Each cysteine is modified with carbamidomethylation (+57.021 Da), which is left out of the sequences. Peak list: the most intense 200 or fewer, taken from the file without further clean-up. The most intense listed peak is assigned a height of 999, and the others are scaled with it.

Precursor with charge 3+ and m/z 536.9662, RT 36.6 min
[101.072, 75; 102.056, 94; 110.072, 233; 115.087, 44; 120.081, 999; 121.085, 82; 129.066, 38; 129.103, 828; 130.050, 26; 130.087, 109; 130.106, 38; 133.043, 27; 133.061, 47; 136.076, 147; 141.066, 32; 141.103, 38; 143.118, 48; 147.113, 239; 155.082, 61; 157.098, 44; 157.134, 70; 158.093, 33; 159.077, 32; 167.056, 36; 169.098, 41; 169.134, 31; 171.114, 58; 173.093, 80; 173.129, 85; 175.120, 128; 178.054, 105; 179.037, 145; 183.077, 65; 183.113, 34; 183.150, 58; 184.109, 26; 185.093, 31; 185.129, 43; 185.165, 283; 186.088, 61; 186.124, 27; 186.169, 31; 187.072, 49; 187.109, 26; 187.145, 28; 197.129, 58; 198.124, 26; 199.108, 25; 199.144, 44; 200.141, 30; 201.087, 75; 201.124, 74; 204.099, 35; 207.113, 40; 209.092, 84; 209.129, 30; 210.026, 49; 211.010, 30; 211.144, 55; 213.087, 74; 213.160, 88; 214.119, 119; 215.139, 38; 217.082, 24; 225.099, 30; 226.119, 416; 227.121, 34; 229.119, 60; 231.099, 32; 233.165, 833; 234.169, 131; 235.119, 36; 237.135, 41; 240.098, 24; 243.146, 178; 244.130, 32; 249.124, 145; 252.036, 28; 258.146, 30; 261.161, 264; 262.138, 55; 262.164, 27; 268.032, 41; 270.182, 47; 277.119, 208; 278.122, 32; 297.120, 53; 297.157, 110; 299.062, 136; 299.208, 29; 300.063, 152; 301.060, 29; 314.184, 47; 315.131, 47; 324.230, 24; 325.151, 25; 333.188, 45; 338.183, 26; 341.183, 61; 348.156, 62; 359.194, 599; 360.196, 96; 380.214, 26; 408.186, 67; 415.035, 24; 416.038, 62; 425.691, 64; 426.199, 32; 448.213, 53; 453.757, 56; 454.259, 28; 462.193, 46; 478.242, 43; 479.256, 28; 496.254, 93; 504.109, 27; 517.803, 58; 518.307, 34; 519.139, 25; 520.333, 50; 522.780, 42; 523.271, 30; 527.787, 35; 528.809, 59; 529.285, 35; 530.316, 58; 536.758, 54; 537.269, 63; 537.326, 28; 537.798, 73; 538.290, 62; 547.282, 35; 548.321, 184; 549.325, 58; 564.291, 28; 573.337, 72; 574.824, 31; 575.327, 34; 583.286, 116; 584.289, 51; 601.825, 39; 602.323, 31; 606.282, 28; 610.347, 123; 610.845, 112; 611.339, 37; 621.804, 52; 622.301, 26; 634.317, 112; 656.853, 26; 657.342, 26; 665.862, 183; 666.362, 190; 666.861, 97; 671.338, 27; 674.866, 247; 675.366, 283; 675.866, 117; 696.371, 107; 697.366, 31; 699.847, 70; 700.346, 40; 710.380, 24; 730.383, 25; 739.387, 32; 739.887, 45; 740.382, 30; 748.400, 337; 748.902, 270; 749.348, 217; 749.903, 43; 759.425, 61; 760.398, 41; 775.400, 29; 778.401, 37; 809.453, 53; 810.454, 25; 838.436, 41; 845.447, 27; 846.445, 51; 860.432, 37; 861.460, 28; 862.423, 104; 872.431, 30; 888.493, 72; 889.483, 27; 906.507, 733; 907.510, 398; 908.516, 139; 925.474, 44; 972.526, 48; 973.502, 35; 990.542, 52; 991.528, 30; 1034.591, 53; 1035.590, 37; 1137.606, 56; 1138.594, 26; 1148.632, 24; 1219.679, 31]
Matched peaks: y1 = 147.113, y2 = 262.138, y3 = 359.194, y4 = 496.254, y5 = 583.286, y6 = 696.371, y7 = 809.453, y8 = 906.507, y8++ = 453.757, y9++ = 517.803, y10++ = 574.824, y11 = 1219.679, y11++ = 610.347, y12++ = 674.866, y13++ = 748.400, b2 = 261.161, y1-H2O = 129.103, y1-NH3 = 130.087, y2-H2O = 244.130, y3-H2O = 341.183, y4-H2O = 478.242, y8-H2O = 888.493, y8-NH3 = 889.483, y13-NH3++ = 739.887, b2-H2O = 243.146, b12-NH3++ = 665.862, a2 = 233.165, AN-CO internal = 158.093, EA-CO internal = 173.093, LS-CO internal = 173.129, EA-H2O internal = 183.077, LS-H2O internal = 183.113, PL-CO internal = 183.150, PD-CO internal = 185.093, AN internal = 186.088, EA internal = 201.087, LS internal = 201.124, PL internal = 211.144, PD internal = 213.087, SH internal = 225.099, HP internal = 235.119, FE-CO internal = 249.124, FE internal = 277.119, EAN-H2O internal = 297.120, ANK internal = 314.184, EAN internal = 315.131, PLL internal = 324.230, LSH internal = 338.183, FEA internal = 348.156, PLLSH internal = 548.321, immonium E = 102.056, immonium H = 110.072, immonium F = 120.081, immonium F 13C = 121.085, y1-H2O 13C = 130.106, a2 13C = 234.169, b2 13C = 262.164, FE internal 13C = 278.122, y3 13C = 360.196, y8++ 13C = 454.259, y9++ 13C = 518.307, PLLSH internal 13C = 549.325, y10++ 13C = 575.327, y5 13C = 584.289, y11++ 13C = 610.845, b12-NH3++ 13C = 666.362, b12-NH3++ 13C2 = 666.861, y12++ 13C = 675.366, y12++ 13C2 = 675.866, y13++ 13C = 748.902, y7 13C = 810.454, y8 13C = 907.510, y8 13C2 = 908.516
Leading candidate: IFEANKPLLSHPDK
Match probability: 99%
Formula: C74H117N19O21; Share of listed intensity explained: 61%; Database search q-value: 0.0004; Stretches of unproven order: none

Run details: Protein cleavage by trypsin. The peptide ions were fragmented by HCD; the mass spectrometer was Q Exactive.